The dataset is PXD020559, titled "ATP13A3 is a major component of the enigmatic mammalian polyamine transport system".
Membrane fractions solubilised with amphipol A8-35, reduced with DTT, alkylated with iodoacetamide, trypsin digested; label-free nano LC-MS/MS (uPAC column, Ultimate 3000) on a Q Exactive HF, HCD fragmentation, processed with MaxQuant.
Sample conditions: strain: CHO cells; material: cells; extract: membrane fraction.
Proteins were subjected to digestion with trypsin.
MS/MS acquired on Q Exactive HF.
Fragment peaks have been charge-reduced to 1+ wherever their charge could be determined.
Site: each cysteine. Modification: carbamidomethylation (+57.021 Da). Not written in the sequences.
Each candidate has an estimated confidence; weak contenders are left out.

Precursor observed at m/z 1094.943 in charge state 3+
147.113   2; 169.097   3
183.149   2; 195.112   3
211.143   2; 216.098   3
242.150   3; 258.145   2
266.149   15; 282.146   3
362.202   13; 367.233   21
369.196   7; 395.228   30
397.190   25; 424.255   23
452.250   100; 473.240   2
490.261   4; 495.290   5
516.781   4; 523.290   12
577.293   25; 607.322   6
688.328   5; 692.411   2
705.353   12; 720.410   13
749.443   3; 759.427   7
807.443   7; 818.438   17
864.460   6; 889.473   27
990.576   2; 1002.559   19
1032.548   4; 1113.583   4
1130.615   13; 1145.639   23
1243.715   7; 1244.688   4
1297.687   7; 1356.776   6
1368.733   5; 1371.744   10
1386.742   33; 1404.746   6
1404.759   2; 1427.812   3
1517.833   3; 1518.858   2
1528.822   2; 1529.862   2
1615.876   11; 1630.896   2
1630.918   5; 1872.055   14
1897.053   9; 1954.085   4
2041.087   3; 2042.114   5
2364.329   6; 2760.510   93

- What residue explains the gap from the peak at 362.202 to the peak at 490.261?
  The gap amounts to 128.059; the matching residue is glutamine (Q) at residue mass 128.059.

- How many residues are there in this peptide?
  Number of residues: 33.

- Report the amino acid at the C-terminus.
  Residue: lysine (K).

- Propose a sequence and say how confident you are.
  [-17.0265]-QGLLGAPPAMPLLSGPALSTALLQLALQSQSQK (confidence 0.98)

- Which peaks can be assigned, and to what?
  147.11: y_1, 169.10: int AP, 183.15: int PL-CO, 195.11: int PP, 211.14: int PL, 216.10: int QS, 242.15: int LQ, 258.15: y_2-NH3, 266.15: int APP, 282.15: b_3, 362.20: y_3, 367.23: a_4, 395.23: b_4, 397.19: int PPAM, 424.26: a_5, 452.25: b_5, 473.24: y_4-NH3, 490.26: y_4, 495.29: a_6, 523.29: b_6, 577.29: y_5, 607.32: int PPAMPL, 688.33: y_6-NH3, 705.35: y_6, 818.44: y_7, 889.47: y_8, 1002.56: y_9, 1113.58: y_10-NH3, 1130.62: y_10, 1243.72: y_11, 1356.78: y_12, 1368.73: b_15-H2O, 1371.74: y_27-H2O++, 1386.74: b_15, 1427.81: y_13, 1615.88: y_15, 1897.05: y_18, 1954.09: y_19, 2364.33: y_23, 2760.51: y_27

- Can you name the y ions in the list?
  y1, y3, y4, y5, y6, y7, y8, y9, y10, y11, y12, y13, y15, y18, y19, y23 and y27.